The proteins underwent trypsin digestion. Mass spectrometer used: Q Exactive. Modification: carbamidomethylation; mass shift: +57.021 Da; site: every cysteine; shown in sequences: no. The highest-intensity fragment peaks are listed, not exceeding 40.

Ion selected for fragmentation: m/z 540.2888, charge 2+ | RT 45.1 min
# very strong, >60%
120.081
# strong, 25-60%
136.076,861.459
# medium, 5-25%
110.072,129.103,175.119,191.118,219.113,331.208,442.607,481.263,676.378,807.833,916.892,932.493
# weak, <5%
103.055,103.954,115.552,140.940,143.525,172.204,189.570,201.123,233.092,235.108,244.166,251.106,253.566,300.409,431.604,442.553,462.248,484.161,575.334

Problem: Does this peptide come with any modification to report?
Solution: No modifications to list.

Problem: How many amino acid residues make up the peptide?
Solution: 10 residues in total.

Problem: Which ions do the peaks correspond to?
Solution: 175.119 y_1 | 331.208 y_3 | 462.248 y_4 | 575.334 y_5 | 676.378 y_6 | 861.459 y_8 | 932.493 y_9 | 219.113 b_2 | 191.118 a_2 | 120.081 immonium F

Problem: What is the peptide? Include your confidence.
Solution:
- FAGQTLMGVR: 99%

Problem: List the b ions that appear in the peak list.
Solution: b2.

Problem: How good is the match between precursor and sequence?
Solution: The m/z should be 540.2870 in theory, so the error is +3.4 ppm.